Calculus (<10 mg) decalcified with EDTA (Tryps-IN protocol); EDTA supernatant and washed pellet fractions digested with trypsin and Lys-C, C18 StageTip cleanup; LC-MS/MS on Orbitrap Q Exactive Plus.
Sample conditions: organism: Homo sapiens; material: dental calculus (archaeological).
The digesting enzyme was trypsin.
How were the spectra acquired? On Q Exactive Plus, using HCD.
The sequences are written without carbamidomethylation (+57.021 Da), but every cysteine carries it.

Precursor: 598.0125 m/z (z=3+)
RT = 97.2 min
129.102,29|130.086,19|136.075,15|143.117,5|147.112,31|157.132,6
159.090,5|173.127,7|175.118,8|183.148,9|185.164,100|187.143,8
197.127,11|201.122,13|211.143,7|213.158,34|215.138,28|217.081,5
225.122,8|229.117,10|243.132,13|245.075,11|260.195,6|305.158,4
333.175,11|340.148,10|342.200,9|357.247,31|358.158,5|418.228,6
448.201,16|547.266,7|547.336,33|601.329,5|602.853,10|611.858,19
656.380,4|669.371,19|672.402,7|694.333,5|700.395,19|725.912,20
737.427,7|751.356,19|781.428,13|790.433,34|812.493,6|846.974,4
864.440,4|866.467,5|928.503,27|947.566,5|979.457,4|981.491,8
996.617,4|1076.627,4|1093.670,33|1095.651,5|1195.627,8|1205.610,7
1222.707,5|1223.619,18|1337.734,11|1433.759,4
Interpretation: VIQ(deam)IDEPAIREGLPLK
P(correct): 99%
Mods: deamidation on Q3
Formula: C81H138N20O25
Theoretical neutral mass: 1791.0142 Da
Intensity explained: 66%
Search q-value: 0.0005
Stretches of unproven order: A8-I9, R10-L13
Matched peaks:
ion	m/z
y1-H2O	129.102
y1-NH3	130.086
y1	147.112
internal-LP-CO	183.148
a2	185.164
internal-ID-CO	201.122
internal-LP	211.143
b2	213.158
internal-IQ(deam)-CO	215.138
internal-DE-CO	217.081
internal-ID	229.117
internal-IQ(deam)	243.132
internal-DE	245.075
y2	260.195
b3	342.200
y3	357.247
internal-Q(deam)ID	358.158
y10 2+	547.336
y11-H2O 2+	602.853
y11 2+	611.858
y12 2+	669.371
y13 2+	725.912
y14-H2O 2+	781.428
y14 2+	790.433
y7	812.493
y15 2+	846.974
y9	996.617
y10	1093.670
y11	1222.707
y12	1337.734